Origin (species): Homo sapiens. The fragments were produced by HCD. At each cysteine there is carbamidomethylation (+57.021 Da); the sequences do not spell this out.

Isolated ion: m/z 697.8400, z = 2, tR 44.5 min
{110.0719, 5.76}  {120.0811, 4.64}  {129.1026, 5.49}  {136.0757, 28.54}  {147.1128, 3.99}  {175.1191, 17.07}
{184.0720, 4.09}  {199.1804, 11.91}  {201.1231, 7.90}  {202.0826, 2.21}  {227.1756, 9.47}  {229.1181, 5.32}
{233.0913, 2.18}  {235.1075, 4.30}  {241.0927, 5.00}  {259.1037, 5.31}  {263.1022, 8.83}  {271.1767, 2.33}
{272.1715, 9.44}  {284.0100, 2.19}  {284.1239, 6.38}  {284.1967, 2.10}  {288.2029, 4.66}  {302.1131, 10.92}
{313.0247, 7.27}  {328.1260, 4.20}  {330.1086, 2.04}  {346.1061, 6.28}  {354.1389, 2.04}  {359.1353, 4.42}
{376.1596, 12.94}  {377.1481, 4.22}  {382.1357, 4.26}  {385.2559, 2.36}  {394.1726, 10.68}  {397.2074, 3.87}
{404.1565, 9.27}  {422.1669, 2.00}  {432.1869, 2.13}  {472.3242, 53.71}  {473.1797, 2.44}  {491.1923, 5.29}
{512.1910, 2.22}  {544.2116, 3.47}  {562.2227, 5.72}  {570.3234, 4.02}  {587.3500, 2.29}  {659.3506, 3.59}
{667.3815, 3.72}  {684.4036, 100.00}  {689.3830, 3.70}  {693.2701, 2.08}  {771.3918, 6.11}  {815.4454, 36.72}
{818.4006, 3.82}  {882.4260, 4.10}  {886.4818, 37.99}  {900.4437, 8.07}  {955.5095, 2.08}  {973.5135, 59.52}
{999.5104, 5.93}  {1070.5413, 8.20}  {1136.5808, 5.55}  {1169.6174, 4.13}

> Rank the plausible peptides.
GSGGYSAMPDAIIR
Certainty: very strong
Could also be: none in contention

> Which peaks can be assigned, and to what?
136.0757: imm(Y)
175.1191: y1
184.0720: b3-H2O
199.1804: internal II-CO
202.0826: b3
227.1756: internal II
241.0927: b4-H2O
259.1037: b4
271.1767: y2-NH3
284.1239: internal PDA
288.2029: y2
394.1726: a5
397.2074: internal PDAI
404.1565: b5-H2O
422.1669: b5
472.3242: y4
491.1923: b6-H2O
562.2227: b7-H2O
570.3234: y5-NH3
587.3500: y5
667.3815: y6-NH3
684.4036: y6
693.2701: b8-H2O
815.4454: y7
886.4818: y8
955.5095: y9-H2O
973.5135: y9
1136.5808: y10